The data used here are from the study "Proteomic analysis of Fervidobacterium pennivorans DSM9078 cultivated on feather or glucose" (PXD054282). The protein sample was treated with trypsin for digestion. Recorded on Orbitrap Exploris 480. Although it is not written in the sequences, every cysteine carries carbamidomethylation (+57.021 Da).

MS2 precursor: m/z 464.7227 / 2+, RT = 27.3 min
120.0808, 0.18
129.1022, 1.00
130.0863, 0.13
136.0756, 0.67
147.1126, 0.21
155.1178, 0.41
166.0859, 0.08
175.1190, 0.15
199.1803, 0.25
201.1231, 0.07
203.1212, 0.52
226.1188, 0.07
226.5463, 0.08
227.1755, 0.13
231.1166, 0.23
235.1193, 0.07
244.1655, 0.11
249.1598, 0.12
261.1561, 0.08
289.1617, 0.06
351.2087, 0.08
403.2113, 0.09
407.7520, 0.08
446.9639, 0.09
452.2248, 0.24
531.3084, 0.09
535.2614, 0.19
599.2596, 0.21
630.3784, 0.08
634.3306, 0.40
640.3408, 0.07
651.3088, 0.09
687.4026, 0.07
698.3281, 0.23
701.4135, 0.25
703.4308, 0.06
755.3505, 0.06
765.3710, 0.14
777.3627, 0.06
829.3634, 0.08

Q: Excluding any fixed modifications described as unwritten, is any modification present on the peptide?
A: Yes, oxidation on M4.

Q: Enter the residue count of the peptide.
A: It contains 8 residues.

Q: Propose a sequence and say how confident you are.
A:
- VMVM[Oxidation]YGGR (confidence 99%)

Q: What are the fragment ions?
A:
imm(Y): 136.0756
y1: 175.1190
a2: 203.1212
b2: 231.1166
y3: 289.1617
y4: 452.2248
y5-CH4SO: 535.2614
y5: 599.2596
y6-CH4SO: 634.3306
y6: 698.3281
y7-CH4SO: 765.3710
y7: 829.3634